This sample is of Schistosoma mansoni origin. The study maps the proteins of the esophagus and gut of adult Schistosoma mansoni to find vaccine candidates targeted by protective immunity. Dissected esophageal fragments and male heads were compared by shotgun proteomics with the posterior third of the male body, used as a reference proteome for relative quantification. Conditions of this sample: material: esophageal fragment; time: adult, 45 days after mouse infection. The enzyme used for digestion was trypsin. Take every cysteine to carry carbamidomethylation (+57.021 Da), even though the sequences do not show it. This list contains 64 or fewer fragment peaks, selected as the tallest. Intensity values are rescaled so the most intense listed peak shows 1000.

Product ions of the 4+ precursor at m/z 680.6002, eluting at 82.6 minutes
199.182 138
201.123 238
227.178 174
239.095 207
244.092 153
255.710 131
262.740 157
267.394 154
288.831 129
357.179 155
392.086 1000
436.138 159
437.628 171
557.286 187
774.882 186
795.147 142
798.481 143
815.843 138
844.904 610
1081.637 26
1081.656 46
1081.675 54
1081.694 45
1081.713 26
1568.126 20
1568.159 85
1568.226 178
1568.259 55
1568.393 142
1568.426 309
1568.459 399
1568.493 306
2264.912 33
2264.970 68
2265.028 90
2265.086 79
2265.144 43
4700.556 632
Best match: SLQDIIAILGM(+15.99)DELSEEDRLTVSR
Conf.: low, 60%
Assigned peaks: b2 201.12 | b5 557.29 | y13(2+) 774.88